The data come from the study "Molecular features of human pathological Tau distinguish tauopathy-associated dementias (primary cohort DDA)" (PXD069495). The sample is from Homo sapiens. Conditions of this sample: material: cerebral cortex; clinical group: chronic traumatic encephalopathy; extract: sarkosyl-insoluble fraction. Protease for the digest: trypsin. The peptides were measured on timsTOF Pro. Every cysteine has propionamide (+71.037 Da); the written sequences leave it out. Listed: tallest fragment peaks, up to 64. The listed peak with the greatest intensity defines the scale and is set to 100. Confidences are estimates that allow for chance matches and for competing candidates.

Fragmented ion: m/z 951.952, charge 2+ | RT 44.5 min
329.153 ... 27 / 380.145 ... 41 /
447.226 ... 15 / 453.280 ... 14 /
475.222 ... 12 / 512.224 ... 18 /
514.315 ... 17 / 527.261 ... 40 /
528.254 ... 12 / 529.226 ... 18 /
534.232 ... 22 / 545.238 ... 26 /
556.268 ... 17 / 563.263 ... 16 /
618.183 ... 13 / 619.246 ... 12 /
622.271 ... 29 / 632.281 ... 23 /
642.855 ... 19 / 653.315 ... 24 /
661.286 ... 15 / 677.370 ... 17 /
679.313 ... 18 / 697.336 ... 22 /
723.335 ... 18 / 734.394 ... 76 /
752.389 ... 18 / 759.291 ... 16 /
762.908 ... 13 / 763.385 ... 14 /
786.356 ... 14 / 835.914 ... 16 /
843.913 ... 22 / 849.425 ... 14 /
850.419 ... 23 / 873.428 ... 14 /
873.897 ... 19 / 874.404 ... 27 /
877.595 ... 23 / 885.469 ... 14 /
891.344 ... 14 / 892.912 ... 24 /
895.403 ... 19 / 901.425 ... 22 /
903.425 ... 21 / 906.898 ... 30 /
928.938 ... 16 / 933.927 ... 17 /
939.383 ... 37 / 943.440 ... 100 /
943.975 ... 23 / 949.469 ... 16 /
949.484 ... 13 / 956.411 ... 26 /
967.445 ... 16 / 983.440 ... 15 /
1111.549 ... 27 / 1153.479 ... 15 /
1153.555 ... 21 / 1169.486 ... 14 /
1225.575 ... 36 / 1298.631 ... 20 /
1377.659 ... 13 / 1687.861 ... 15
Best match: TDYINANYVDGYNRPK, 0.99
Modifications: none
Matched intensity: 29%
Cleavages seen: 8 of 15
Source protein: Receptor-type tyrosine-protein phosphatase zeta (PTPRZ1, P23471)
Neutral mass: 1901.889 Da
Cleavage: one end was not made by the enzyme
Stretches of unproven order: I4-N7, Y8-V9, N13-K16
Peaks accounted for:
- 380.145: b3
- 475.222: b4-H2O
- 514.315: y4
- 661.286: b6-NH3
- 677.370: y5
- 697.336: y12-NH3²⁺
- 734.394: y6
- 843.913: y14²⁺
- 849.425: y7
- 892.912: y15-NH3²⁺
- 901.425: y15²⁺
- 943.440: parent-NH3²⁺
- 1111.549: y9